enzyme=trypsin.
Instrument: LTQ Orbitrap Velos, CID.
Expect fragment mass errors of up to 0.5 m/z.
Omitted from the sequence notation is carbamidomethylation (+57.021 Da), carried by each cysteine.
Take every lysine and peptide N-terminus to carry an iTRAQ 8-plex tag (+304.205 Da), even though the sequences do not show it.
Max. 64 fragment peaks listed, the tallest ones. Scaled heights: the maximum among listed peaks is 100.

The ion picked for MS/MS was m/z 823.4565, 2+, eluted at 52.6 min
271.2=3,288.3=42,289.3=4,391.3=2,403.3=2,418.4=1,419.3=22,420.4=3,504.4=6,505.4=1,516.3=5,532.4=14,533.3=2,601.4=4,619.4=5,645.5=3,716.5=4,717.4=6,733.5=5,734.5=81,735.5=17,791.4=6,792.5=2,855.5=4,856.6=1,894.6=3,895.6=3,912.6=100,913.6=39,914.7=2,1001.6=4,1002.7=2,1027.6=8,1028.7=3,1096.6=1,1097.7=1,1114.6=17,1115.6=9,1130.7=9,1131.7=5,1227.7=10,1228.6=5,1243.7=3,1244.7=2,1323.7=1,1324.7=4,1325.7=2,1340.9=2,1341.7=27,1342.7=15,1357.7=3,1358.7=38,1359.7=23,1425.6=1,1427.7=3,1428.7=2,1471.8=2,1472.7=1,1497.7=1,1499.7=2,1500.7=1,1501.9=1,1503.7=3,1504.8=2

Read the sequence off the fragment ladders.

In neutral form, the 2+ precursor at m/z 823.4565 has a mass of 1644.898 Da.

y ladder (C-terminus first), start = water + proton (19.018):
y2 288.3: +269.3 = possibly L/I + R (order not shown)
y3 403.3: +115.0 = D
y4 516.3: +113.0 = L/I
y5 645.5: +129.2 = E
y7 855.5: +210.0 = possibly L/I + P (order not shown)
y8 912.6: +57.1 = G
y9 1027.6: +115.0 = D
y10 1114.6: +87.0 = S
y11 1227.7: +113.1 = L/I
Intact peptide (MH+) less the final y ion: 418.2 = N with the terminal +304.21

From a start of one proton (1.007), the b ions read from the N-terminal end:
b1 419.3: +418.3 = N with the terminal +304.21
b2 532.4: +113.1 = L/I
b3 619.4: +87.0 = S
b4 734.5: +115.1 = D
b5 791.4: +56.9 = G
b7 1001.6: +210.2 = possibly L/I + P (order not shown)
b8 1130.7: +129.1 = E
b9 1243.7: +113.0 = L/I
b10 1358.7: +115.0 = D
b11 1471.8: +113.1 = L/I
Delta mass, final b ion to full peptide (MH+ minus water): 156.1 = R

Putting the steps together: NLSDG[210.2]ELDLR. This is not a full sequence. L is written for L/I.

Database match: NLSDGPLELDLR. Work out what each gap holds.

PL accounts for the 210.2 gap (calc. 210.137).
Total: 1644.899 Da calculated, 1644.898 Da from the precursor.

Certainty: 99%
Peak identities: 288.3 is y2, 403.3 is y3, 516.3 is y4, 645.5 is y5, 855.5 is y7, 912.6 is y8, 1027.6 is y9, 1114.6 is y10, 1227.7 is y11, 419.3 is b1, 532.4 is b2, 619.4 is b3, 734.5 is b4, 791.4 is b5, 1001.6 is b7, 1130.7 is b8, 1243.7 is b9, 1358.7 is b10, 1471.8 is b11, 271.2 is y2-NH3, 894.6 is y8-H2O, 895.6 is y8-NH3, 1096.6 is y10-H2O, 601.4 is b3-H2O, 716.5 is b4-H2O, 717.4 is b4-NH3, 1341.7 is b10-NH3, 391.3 is a1, 504.4 is a2, 420.4 is b1 iso1, 533.3 is b2 iso1, 735.5 is b4 iso1, 792.5 is b5 iso1, 856.6 is y7 iso1, 913.6 is y8 iso1, 1002.7 is b7 iso1, 1028.7 is y9 iso1, 1097.7 is y10-H2O iso1, 1115.6 is y10 iso1, 1131.7 is b8 iso1, 1228.6 is y11 iso1, 1244.7 is b9 iso1, 1342.7 is b10-NH3 iso1, 1359.7 is b10 iso1, 1472.7 is b11 iso1